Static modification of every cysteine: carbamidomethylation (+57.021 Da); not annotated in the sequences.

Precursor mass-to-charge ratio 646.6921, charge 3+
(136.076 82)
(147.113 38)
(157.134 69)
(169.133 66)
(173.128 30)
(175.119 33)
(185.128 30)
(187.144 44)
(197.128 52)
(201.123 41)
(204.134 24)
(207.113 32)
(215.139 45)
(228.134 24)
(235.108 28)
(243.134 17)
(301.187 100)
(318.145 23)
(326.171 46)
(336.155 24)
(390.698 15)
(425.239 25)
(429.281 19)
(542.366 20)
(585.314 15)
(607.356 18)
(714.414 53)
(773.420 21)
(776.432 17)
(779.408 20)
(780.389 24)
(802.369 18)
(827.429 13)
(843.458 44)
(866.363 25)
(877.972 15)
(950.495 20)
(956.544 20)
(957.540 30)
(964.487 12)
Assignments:
m/z 147.113: y1 +K
m/z 204.134: y2 +G
m/z 301.187: y3 +P
m/z 429.281: y4 +K
m/z 542.366: y5 +I
m/z 714.414: y7 +GD
m/z 843.458: y8 +E
m/z 956.544: y9 +L
m/z 779.408: y15++
m/z 585.314: y17+++ +PV
m/z 185.128: b2 +AL
m/z 157.134: a2
m/z 326.171: internal-PVE
m/z 425.239: internal-PVEV
First choice: ALPVEVTNGTLEGDIKPGK (65%); ALPVEVTNGTLEGDLKPGK (35%)
Observed mass: 1937.054 Da

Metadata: The proteins underwent trypsin digestion. The data come from Q Exactive HF.